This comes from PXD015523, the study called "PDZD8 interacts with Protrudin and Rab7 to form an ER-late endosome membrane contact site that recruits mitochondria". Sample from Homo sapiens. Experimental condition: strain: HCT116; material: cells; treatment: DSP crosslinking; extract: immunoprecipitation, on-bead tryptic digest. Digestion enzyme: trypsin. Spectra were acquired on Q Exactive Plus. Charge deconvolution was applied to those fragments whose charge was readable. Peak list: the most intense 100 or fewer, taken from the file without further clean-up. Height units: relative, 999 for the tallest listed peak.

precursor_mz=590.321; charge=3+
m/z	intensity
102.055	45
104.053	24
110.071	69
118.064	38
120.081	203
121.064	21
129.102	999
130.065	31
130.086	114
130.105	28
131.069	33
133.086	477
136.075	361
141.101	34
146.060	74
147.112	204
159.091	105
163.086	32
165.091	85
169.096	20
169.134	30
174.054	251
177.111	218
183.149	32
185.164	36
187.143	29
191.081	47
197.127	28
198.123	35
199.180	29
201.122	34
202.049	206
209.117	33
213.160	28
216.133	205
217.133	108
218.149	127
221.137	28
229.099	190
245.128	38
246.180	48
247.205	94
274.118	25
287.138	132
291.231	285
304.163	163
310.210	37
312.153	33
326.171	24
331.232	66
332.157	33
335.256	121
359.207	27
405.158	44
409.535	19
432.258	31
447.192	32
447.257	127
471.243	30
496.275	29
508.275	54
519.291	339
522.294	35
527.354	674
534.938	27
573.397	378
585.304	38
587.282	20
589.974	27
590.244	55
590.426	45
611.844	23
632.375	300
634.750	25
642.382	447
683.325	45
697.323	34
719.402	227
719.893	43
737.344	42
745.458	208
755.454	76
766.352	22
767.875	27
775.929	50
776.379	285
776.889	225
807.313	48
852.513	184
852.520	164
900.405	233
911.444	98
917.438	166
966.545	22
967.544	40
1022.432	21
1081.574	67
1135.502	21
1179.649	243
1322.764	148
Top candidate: W(+31.99)LDLKDNPLDPVLAK [very likely, 90%]
Mods: dioxidation on W1; Calculated monoisotopic mass: 1767.9407 Da; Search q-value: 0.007; Source protein: Leucine-rich repeat-containing protein 59 (LRRC59, Q96AG4); Position in protein: 112-126
Explained peaks:
- 147.11: y1
- 218.15: y2
- 331.23: y3
- 527.35: y5
- 642.38: y6
- 755.45: y7
- 852.52: y8
- 966.55: y9
- 1081.57: y10
- 1322.76: y12
- 719.40: y13++
- 775.93: y14++
- 332.16: b2
- 447.19: b3
- 917.44: b7
- 129.10: y1-H2O
- 130.09: y1-NH3
- 201.12: y2-NH3
- 900.41: b7-NH3
- 191.08: a1
- 304.16: a2
- 310.21: internal PVL
- 312.15: internal DPV
- 326.17: internal PLD
- 522.29: internal PLDPV
- 159.09: immonium W
- 130.11: y1-H2O isotope